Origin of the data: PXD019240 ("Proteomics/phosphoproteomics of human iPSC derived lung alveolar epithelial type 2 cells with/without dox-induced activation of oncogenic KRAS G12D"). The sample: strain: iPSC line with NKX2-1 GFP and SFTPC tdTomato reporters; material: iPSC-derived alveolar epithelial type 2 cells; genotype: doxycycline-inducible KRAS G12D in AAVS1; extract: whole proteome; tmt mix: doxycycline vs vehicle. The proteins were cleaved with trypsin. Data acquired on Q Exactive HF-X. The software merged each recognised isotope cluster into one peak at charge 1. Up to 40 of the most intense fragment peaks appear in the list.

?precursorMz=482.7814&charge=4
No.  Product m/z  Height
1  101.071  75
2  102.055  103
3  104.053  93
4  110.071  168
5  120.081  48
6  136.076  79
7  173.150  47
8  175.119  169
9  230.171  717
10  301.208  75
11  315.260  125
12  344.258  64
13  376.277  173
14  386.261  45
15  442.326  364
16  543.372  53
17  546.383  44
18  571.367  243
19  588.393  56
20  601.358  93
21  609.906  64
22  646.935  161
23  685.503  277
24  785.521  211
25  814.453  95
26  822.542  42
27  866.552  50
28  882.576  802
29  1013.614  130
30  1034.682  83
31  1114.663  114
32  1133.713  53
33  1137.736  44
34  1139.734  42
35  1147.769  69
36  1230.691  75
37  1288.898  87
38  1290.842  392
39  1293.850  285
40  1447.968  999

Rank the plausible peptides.
- (tmt)-IVEQDTMPPK(tmt)GVR: confident, 99%

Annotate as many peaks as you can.
175.12 → y1+
785.52 → y5+
882.58 → y6+
1013.61 → y7+
1114.66 → y8+
442.33 → b2+
571.37 → b3+
814.45 → b5+
315.26 → a1+
543.37 → a3+
101.07 → imm Q
102.06 → imm E
104.05 → imm M
230.17 → whole tag